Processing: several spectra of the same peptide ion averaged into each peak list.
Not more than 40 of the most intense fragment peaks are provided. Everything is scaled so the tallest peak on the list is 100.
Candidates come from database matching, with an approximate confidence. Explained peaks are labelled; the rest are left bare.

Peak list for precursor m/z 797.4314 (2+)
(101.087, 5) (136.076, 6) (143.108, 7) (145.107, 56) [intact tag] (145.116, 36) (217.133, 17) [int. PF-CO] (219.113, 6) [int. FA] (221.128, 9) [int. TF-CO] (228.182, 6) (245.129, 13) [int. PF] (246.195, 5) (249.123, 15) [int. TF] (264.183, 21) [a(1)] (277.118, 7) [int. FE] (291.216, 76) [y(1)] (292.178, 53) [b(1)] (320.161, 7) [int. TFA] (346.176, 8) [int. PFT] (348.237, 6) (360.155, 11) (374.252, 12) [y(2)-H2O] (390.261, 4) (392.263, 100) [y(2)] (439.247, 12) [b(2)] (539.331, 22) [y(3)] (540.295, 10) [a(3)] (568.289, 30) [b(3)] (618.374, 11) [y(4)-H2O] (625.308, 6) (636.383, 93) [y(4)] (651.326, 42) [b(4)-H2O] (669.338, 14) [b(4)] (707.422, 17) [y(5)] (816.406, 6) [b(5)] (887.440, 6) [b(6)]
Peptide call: (itraq4)-FFETFAAPFTK(itraq4) - confident
Formula: C74[13C]6H112N14[15N]2O18 | Calculated mass: 1592.8483 Da | Explained intensity: 88% | Backbone bonds with an ion: 10 of 10 | Order not shown by the fragments: none

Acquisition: The biological source of the sample is Arabidopsis thaliana. Fragment ions were generated by HCD.